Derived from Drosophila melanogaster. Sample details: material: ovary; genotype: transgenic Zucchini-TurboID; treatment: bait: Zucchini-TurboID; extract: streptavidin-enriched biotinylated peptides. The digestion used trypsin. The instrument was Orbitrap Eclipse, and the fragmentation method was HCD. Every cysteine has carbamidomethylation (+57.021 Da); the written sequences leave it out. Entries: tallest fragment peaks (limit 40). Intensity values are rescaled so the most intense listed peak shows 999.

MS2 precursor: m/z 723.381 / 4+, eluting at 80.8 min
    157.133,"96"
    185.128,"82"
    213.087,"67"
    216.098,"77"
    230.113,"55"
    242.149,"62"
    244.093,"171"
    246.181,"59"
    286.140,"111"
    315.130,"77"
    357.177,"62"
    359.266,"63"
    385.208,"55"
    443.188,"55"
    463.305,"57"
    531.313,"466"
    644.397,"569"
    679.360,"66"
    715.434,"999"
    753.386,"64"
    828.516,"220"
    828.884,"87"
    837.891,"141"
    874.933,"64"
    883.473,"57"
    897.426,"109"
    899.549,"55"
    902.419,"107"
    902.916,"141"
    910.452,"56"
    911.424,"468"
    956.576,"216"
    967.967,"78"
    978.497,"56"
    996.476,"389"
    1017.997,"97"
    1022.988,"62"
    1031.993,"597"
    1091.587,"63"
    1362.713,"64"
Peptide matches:
1. NEAQEEKAEMARLSSFIGAIAIGDLVK (99%)
PTMs: none
Molecular formula: C125H208N34O42S
Backbone bonds with an ion: 13 of 26
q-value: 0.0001
Measured neutral mass: 2889.495 Da
Order taken from the database: N1-E2, E5-S15, G23-D24, V26-K27
Annotation: y7 (715.434) | b19++ (1031.993) | y6 (644.397) | b16++ (911.424) | y5 (531.313) | b18++ (996.476) | y8 (828.516) | y10 (956.576) | b2 (244.093) | b15++ (837.891) | b16-NH3++ (902.916) | int. IGD (286.140) | b16-H2O++ (902.419) | int. AI-CO (157.133) | b15-H2O++ (828.884) | int. AI (185.128) | b17++ (967.967) | a2 (216.098) | b3 (315.130) | y3 (359.266) | b19-H2O++ (1022.988) | int. IGA (242.149) | int. AIGD (357.177) | y2 (246.181) | y9 (899.549) | int. GDLV (385.208) | b4 (443.188)